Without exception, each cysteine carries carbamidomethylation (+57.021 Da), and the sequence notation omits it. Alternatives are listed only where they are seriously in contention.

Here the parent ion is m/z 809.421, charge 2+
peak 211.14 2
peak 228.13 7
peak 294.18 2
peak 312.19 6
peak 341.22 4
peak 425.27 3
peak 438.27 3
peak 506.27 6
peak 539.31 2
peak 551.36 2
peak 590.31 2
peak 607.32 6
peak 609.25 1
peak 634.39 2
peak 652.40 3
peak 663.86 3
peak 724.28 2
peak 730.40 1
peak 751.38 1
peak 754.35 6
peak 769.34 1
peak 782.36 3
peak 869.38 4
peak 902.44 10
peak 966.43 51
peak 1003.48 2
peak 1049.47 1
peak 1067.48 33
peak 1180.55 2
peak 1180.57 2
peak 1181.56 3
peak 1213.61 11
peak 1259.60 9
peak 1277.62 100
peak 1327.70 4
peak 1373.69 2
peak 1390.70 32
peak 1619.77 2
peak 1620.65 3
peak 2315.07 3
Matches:
1. VQLPITPDM[Oxidation]TPSFR	99%
Modified residues: oxidation on M9
Molecular formula: C72H116N18O22S
Monoisotopic mass: 1616.8232 Da
Cleavages seen: 9 of 13
Residues the ladder does not order: V1-Q2, P11-R14
Peak labels:
* 506.27 = y4
* 607.32 = y5
* 754.35 = y6
* 869.38 = y7
* 966.43 = y8
* 1067.48 = y9
* 1180.57 = y10
* 1277.62 = y11
* 1390.70 = y12
* 228.13 = b2
* 341.22 = b3
* 438.27 = b4
* 551.36 = b5
* 652.40 = b6
* 902.44 = y8-CH4SO
* 1003.48 = y9-CH4SO
* 1049.47 = y9-H2O
* 1213.61 = y11-CH4SO
* 1259.60 = y11-H2O
* 1373.69 = y12-NH3
* 634.39 = b6-H2O
* 211.14 = internal LP
* 294.18 = internal PIT-H2O
* 312.19 = internal PIT
* 425.27 = internal LPIT
* 1181.56 = y10 M+1

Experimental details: The digestion used trypsin. Spectra were acquired on timsTOF Pro.